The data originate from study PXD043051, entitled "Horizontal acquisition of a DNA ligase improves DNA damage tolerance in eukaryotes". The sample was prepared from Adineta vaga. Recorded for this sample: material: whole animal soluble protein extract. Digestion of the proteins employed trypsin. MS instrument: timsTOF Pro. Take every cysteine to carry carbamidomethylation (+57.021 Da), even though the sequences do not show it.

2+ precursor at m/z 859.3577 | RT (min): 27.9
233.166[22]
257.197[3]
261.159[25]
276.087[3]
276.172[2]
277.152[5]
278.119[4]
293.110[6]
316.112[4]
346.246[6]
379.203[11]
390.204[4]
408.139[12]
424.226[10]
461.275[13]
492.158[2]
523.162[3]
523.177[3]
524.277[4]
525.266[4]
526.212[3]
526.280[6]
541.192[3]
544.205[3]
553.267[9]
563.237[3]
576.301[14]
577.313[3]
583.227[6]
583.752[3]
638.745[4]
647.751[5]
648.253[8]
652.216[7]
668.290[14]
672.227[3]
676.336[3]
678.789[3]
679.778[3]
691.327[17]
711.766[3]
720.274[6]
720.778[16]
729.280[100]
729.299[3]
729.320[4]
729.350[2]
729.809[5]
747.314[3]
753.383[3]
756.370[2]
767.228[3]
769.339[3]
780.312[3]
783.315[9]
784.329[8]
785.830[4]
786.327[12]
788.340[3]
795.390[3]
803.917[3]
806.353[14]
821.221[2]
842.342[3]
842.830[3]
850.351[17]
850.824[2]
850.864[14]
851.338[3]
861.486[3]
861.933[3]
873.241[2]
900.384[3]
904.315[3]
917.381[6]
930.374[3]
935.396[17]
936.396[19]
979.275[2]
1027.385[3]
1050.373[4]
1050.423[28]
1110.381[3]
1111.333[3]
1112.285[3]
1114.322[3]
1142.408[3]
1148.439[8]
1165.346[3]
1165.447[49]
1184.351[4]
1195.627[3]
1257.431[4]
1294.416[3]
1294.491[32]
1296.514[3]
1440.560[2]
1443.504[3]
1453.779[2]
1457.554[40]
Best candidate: FIYEEDDDDEDGKK
Reliability: 0.55
Other contenders: FIYEDEDDDEDGKK [0.40]
Neutral mass: 1716.701 Da
Peaks accounted for, assuming the first:
233.166: a2
257.197: y2-H2O
261.159: b2
277.152: int IY
424.226: b3
553.267: b4
576.301: y5
583.227: y10++
638.745: y11-H2O++
647.751: y11++
648.253: y11++ isotope
691.327: y6
720.274: y12-H2O++
729.280: y12++
785.830: y13++
788.340: y7-H2O
806.353: y7
850.351: precursor-H2O++
1027.385: b8
1142.408: b9
1165.447: y10
1294.491: y11
1443.504: b12
1457.554: y12